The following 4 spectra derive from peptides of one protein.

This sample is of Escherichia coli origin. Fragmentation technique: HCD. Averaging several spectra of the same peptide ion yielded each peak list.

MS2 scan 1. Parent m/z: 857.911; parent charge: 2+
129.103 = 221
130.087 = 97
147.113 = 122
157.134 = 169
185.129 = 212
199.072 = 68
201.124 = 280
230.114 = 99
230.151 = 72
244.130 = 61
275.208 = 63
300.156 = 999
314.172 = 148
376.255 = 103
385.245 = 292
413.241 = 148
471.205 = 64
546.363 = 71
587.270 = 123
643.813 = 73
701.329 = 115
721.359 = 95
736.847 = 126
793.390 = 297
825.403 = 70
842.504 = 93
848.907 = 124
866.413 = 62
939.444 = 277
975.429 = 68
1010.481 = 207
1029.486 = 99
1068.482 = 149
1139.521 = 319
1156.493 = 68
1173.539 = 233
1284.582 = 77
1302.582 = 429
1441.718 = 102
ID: IADIYANC(+305.07)GITKK
Probability correct: 99%
Identified fragments:
129.103,y(1)-H2O
130.087,y(1)-NH3
147.113,y(1)
157.134,a(2)
185.129,b(2)
230.151,TK internal
275.208,y(2)
300.156,b(3)
376.255,y(3)
385.245,a(4)
413.241,b(4)
546.363,y(5)
848.907,precursor-H2O++
1068.482,y(7)
1139.521,y(8)
1284.582,y(9)-H2O
1302.582,y(9)

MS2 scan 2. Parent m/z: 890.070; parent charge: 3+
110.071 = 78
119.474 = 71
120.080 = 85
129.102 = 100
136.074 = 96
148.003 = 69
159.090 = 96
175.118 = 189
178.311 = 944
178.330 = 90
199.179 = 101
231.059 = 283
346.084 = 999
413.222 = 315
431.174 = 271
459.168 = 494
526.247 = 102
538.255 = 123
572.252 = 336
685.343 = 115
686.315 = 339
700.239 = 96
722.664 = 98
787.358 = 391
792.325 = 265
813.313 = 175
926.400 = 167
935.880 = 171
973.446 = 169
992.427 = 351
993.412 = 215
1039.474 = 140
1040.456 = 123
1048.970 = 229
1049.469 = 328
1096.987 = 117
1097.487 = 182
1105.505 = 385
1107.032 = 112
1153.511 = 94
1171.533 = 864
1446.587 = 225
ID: DDDILILTADHGCDPTWTGTDHTR
Probability correct: 99%
Identified fragments:
110.071,H immonium
159.090,W immonium
175.118,y(1)
231.059,b(2)
346.084,b(3)
413.222,y(3)
431.174,a(4)
459.168,b(4)
572.252,b(5)
685.343,b(6)
686.315,y(6)
787.358,y(7)
792.325,y(14)++
935.880,y(17)++
973.446,y(8)
992.427,y(18)++
1040.456,y(19)-NH3++
1048.970,y(19)++
1049.469,y(19)++ isotope
1096.987,y(20)-NH3++
1097.487,y(20)-NH3++ isotope
1105.505,y(20)++
1153.511,y(10)-H2O
1171.533,y(10)
1446.587,y(13)

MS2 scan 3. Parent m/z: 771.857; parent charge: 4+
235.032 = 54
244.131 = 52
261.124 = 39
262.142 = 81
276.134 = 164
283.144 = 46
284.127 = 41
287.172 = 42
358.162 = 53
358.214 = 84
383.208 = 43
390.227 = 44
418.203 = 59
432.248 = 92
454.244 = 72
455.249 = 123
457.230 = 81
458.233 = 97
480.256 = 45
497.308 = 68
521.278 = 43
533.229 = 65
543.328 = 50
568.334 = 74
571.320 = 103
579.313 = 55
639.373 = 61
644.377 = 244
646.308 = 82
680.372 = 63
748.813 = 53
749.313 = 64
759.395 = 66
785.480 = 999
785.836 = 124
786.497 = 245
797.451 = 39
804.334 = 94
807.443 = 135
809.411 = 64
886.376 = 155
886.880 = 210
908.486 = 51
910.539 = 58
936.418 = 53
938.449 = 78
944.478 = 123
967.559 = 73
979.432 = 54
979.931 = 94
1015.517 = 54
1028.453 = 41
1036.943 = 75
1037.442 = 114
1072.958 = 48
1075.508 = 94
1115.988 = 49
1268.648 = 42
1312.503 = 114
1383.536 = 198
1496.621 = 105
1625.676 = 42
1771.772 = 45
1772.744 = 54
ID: TGKPIFYTSADSVFQIAC(+79.97)HEETFGLDK
Probability correct: 99%
Identified fragments:
244.131,y(2)-H2O
262.142,y(2)
287.172,b(3)
358.214,PIF internal
432.248,y(4)
497.308,b(5)
521.278,PIFY internal
579.313,y(5)
644.377,b(6)
680.372,y(6)
785.836,y(13)++
807.443,b(7)
809.411,y(7)
908.486,b(8)
938.449,y(8)
1036.943,y(18)-NH3++
1037.442,y(18)-NH3++ isotope
1075.508,y(9)
1268.648,b(12)
1312.503,y(11)-NH3

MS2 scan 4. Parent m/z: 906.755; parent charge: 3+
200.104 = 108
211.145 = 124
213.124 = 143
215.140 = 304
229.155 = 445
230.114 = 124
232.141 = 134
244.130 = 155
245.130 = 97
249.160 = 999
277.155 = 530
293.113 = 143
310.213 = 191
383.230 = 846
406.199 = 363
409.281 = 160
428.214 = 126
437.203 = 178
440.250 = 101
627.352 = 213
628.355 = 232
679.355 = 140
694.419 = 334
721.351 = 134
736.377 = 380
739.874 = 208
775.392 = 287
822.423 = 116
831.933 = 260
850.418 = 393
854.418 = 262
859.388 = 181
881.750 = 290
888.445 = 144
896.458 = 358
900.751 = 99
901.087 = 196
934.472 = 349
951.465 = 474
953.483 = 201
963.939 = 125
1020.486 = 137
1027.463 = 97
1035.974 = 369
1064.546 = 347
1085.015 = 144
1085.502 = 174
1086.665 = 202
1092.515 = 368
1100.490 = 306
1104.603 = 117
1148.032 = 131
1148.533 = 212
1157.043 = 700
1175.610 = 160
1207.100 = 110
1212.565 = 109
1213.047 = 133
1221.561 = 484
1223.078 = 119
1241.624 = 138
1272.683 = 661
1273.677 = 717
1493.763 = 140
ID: LYELC(+305.07)EIAREELTNGGYNIGR
Probability correct: 99%
Identified fragments:
215.140,LT internal
232.141,y(2)
249.160,a(2)
277.155,b(2)
293.113,YE internal
406.199,b(3)
679.355,y(6)
736.377,y(7)
739.874,y(13)++
775.392,y(14)++
831.933,y(15)++
850.418,y(8)
896.458,y(16)++
900.751,precursor-H2O+++
901.087,precursor-NH3+++
951.465,y(9)
1064.546,y(10)
1100.490,y(17)++
1148.032,y(18)-H2O++
1148.533,y(18)-NH3++
1157.043,y(18)++
1212.565,y(19)-H2O++
1213.047,y(19)-NH3++
1221.561,y(19)++

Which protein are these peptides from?
Phosphopentomutase (deoB, P0A6K6).

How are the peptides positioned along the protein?
TGKPIFYTSADSVFQIACHEETFGLDK (163-189), LYELCEIAREELTNGGYNIGR (190-210), IADIYANCGITKK (260-272), DDDILILTADHGCDPTWTGTDHTR (338-361).

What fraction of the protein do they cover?
Covered: 85 of 407 residues = 21%.